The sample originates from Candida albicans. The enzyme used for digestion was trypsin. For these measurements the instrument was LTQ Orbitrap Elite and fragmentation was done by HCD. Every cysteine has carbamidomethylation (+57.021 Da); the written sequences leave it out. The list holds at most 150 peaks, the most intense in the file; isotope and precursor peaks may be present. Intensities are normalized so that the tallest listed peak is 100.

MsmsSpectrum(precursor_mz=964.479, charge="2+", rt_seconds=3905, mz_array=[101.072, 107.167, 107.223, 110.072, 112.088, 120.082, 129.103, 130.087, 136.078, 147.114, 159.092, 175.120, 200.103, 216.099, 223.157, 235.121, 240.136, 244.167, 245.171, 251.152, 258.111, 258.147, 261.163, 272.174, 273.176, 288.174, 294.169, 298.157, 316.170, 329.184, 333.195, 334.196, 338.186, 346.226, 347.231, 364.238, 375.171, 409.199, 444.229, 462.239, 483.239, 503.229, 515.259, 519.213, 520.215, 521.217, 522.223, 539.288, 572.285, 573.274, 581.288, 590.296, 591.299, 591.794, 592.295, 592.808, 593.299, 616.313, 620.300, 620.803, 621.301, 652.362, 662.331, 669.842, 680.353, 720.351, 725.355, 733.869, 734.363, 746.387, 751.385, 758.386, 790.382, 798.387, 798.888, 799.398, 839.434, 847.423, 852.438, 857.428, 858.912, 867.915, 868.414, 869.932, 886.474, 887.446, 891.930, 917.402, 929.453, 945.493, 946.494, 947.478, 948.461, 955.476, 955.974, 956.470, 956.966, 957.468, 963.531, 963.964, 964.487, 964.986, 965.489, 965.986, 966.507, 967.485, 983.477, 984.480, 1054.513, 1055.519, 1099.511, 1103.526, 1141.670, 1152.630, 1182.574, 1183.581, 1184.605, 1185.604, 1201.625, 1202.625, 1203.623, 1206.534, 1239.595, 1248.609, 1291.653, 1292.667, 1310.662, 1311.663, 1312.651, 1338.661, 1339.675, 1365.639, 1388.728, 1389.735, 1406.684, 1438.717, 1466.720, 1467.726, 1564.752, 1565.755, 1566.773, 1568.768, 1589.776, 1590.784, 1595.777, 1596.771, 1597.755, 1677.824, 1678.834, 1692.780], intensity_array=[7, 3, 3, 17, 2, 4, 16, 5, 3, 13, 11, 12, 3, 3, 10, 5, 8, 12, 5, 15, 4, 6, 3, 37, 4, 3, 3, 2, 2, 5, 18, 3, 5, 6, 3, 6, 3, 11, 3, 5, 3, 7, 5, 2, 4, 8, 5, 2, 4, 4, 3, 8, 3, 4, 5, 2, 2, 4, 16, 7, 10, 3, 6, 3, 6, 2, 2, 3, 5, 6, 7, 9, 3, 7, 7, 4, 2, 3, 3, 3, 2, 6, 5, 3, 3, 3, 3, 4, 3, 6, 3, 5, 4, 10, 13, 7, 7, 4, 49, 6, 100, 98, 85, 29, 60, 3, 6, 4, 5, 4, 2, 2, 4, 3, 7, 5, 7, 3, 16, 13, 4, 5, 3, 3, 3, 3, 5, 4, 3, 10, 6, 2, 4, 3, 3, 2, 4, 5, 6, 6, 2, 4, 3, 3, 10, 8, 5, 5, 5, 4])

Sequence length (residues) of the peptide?
Peptide length = 17 residues.

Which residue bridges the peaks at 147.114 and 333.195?
That is a gap of 186.081, so it matches tryptophan (W) (residue mass 186.079).

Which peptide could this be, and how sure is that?
RHDATVATMAQGVQEWK
ID confidence: secure
Alternative assignments: -

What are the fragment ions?
101.072 immonium Q
110.072 immonium H
112.088 immonium R-NH3
129.103 y1-H2O
130.087 y1-NH3
147.114 y1
159.092 immonium W
294.169 b2
316.170 y2-NH3
333.195 y2
334.196 y2 13C
375.171 internal ATMA
409.199 b3
444.229 y3-H2O
462.239 y3
483.239 b9-H2O++
572.285 y4-H2O
573.274 y4-NH3
581.288 b5
590.296 y4
591.299 y4 13C
591.794 b11++
592.295 b11++ 13C
620.300 b12++
620.803 b12++ 13C
621.301 b12++ 13C2
662.331 b6-H2O
669.842 b13++
680.353 b6
725.355 b14-NH3++
733.869 b14++
734.363 b7-NH3
746.387 y6
751.385 b7
798.387 b15++
798.888 b15++ 13C
852.438 b8
857.428 y7-NH3
945.493 y8
946.494 y8 13C
955.476 p-H2O++
955.974 p-NH3++
956.470 p-NH3++ 13C
956.966 p-NH3++ 13C2
957.468 p-NH3++ 13C3
964.487 p++
964.986 p++ 13C
965.489 p++ 13C2
965.986 p++ 13C3
983.477 b9
984.480 b9 13C
1054.513 b10
1055.519 b10 13C
1182.574 b11
1183.581 b11 13C
1239.595 b12
1248.609 y11
1338.661 b13
1339.675 b13 13C
1466.720 b14
1467.726 b14 13C
1595.777 b15
1596.771 b15 13C